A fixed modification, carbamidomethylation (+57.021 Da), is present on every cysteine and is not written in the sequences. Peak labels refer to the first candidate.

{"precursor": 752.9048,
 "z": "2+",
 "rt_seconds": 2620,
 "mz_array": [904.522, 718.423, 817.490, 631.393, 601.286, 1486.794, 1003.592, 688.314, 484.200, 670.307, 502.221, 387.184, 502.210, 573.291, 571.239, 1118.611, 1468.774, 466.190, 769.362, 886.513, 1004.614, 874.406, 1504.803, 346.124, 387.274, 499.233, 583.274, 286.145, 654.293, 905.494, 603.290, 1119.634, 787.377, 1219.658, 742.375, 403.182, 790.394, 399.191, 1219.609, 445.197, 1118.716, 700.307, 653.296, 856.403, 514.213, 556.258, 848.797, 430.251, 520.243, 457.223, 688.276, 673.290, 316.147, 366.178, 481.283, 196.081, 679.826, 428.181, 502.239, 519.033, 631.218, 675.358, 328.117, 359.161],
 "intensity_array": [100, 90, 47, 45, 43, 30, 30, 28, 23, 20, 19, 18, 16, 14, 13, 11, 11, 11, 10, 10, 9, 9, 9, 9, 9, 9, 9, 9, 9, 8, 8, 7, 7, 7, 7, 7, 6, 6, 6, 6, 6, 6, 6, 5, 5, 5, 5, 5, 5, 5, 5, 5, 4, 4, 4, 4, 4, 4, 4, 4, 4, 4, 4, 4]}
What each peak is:
| m/z | ion |
|---|---|
| 904.522 | y8 |
| 718.423 | y6 |
| 817.490 | y7 |
| 631.393 | y5 |
| 601.286 | b6 |
| 1003.592 | y9 |
| 688.314 | b7 |
| 484.200 | b5-H2O |
| 670.307 | b7-H2O |
| 387.184 | b4 |
| 502.210 | b5 |
| 1118.611 | y10 |
| 769.362 | b8-H2O |
| 886.513 | y8-H2O |
| 874.406 | b9 |
| 1504.803 | precursor |
| 346.124 | internal-ETD |
| 387.274 | y3 |
| 583.274 | b6-H2O |
| 286.145 | b3 |
| 787.377 | b8 |
| 1219.658 | y11 |
| 403.182 | internal-TDVS |
| 856.403 | b9-H2O |
| 316.147 | internal-TDV |
Peptide call: GVETDVSVSPFVLR [very strong, 99%]
Mods: none
Molecular formula: C67H109N17O22
Share of listed intensity explained: 67%
Source protein: Serine protease, peptidase family S9A (CCNA_03802, A0A0H3CD87)
Residues: 254-267
Species: Caulobacter vibrioides
Observed mass: 1503.795 Da
Order not shown by the fragments: G1-E3, P10-F11, V12-R14

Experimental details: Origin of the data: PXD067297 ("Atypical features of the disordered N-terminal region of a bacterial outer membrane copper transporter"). The material is from Caulobacter vibrioides NA1000. Experimental condition: strain: NA1000; medium: PYE. Cleavage enzyme: trypsin. What were the spectra measured on? timsTOF Pro.